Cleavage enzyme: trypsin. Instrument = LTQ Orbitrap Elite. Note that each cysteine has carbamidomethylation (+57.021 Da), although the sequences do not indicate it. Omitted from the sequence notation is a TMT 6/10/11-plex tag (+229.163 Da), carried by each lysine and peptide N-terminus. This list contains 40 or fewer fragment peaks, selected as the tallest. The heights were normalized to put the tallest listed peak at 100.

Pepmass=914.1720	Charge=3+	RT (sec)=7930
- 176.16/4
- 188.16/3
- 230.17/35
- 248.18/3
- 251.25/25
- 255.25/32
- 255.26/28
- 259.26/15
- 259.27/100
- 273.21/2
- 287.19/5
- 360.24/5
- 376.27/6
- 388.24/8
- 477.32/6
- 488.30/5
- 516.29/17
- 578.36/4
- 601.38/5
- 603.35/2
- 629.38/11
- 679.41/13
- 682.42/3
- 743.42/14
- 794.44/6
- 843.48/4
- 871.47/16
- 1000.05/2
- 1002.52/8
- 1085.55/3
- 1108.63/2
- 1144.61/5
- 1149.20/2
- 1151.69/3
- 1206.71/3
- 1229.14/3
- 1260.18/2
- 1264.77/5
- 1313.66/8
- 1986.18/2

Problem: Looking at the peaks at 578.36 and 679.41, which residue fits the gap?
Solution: Observed difference: 101.05. Matching residue: threonine (T). Residue mass: 101.05.

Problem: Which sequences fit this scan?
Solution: GTQLNQMM[+15.9949]IDVLKDTTTK
Match confidence: firm

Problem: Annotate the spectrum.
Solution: [(230.17, "intact tag"), (287.19, "b1+"), (360.24, "a2+"), (376.27, "y1+"), (388.24, "b2+"), (477.32, "y2+"), (488.30, "a3+"), (516.29, "b3+"), (578.36, "y3+"), (601.38, "a4+"), (629.38, "b4+"), (679.41, "y4+"), (682.42, "y8++"), (743.42, "b5+"), (794.44, "y5+"), (843.48, "a6+"), (871.47, "b6+"), (1002.52, "b7+"), (1085.55, "b8-CH4SO+"), (1151.69, "y6+"), (1264.77, "y7+"), (1313.66, "b10-CH4SO+")]

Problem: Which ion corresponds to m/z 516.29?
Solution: Assignment for m/z 516.29: b3+, i.e. the first 3 residues (GTQ), charge 1+.